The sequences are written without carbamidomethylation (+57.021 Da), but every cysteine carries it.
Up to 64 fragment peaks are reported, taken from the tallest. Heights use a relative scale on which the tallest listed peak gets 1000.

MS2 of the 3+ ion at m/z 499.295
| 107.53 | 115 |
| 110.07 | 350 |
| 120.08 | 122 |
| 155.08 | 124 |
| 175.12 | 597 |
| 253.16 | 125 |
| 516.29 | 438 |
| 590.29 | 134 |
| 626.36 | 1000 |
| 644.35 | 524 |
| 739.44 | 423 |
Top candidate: IRAVGELIQNQVR
Confidence in the match: high
Other contenders: nothing close
Modifications: none; Calculated mass: 1494.8631 Da; Explained intensity: 79%; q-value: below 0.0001; Precursor neutral mass: 1494.863 Da
Peak assignments: y1 175.12, b2-17 253.16, y4 516.29, b6 626.36, y5 644.35, b7 739.44

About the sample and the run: The analysed material came from Microbacterium sp. LEw-1055. Conditions of this sample: strain: Viu22. The digestion used trypsin. MS instrument: Q Exactive HF.